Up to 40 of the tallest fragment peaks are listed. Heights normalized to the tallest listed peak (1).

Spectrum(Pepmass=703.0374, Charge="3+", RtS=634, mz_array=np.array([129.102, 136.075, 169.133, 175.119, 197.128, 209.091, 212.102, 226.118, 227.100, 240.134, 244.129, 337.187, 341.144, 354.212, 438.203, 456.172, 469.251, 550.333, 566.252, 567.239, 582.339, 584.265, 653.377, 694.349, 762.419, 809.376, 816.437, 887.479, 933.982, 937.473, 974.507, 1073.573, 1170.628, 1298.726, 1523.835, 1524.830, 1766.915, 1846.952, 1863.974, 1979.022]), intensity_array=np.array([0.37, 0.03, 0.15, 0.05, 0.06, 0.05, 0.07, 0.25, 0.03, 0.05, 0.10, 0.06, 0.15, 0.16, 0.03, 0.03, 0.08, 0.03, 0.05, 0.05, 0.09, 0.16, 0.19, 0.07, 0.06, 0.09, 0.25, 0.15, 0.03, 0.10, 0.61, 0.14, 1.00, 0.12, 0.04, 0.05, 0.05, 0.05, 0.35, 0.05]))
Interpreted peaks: 175.12 y1, 469.25 y3, 582.34 y4, 653.38 y5, 816.44 y6, 887.48 y7, 974.51 y8, 1073.57 y9, 1170.63 y10, 1298.73 y11, 1523.84 y13, 762.42 y13++, 1766.92 y15, 1863.97 y16, 244.13 b2, 584.27 b5, 809.38 b7, 937.47 b8, 1846.95 y16-NH3, 226.12 b2-H2O, 227.10 b2-NH3, 438.20 b4-NH3, 566.25 b5-H2O, 567.24 b5-NH3, 169.13 int. PV-CO, 197.13 int. PV, 212.10 int. PN, 341.14 int. PNE, 354.21 int. PQK, 456.17 int. DPNE, 550.33 int. PQKPV, 694.35 int. PNEPQK, 136.08 imm(Y), 1524.83 y13 13C
Match: KDPNEPQKPVSAYALFFR
Probability: 99%
Modified residues: none
Chemical formula: C98H147N25O27
Explained intensity: 89%
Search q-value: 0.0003
Observed mass: 2106.090 Da

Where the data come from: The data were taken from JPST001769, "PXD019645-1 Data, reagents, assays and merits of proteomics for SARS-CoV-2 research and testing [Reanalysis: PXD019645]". Proteolysis: trypsin. The measurements were made on Orbitrap Fusion Lumos.